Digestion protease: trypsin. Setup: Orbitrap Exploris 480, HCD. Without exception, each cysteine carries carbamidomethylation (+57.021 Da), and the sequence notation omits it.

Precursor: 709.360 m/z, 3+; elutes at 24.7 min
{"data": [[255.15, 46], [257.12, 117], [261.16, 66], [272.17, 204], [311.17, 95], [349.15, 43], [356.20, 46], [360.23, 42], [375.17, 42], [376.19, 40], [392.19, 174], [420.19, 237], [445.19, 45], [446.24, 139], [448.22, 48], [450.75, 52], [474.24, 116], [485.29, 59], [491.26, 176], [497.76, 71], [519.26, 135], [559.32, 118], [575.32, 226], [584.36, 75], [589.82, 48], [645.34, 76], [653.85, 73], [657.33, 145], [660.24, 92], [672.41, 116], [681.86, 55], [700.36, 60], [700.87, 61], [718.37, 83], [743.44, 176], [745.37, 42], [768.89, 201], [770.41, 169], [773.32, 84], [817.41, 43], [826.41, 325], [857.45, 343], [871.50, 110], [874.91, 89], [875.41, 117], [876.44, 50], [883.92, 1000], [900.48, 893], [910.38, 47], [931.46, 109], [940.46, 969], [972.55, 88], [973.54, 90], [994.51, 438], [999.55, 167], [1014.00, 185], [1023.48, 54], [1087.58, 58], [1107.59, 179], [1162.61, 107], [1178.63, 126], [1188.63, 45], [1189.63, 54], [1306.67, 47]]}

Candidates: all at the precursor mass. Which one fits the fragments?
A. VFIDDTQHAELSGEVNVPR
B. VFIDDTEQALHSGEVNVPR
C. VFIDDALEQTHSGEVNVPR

Best fit: B

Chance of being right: 90%
Peak annotations: 255.15: y2-NH3, 261.16: internal FI, 272.17: y2, 311.17: internal NVP, 360.23: b3, 445.19: internal IDDT, 485.29: y4, 497.76: y9^2, 584.36: y5, 589.82: y11^2, 645.34: y12-NH3^2, 653.85: y12^2, 718.37: y13^2, 768.89: y14^2, 770.41: y7, 817.41: y15-H2O^2, 826.41: y15^2, 857.45: y8, 874.91: y16-H2O^2, 875.41: y16-NH3^2, 883.92: y16^2, 931.46: y17-H2O^2, 940.46: y17^2, 994.51: y9, 1014.00: y18^2, 1107.59: y10, 1178.63: y11
Further peaks fit a co-eluting peptide: AGGAYVPLDPAYPK (2+), giving 257.12: b4, 420.19: b5, 519.26: b6, 575.32: y5, 900.48: y8, 999.55: y9, 1162.61: y10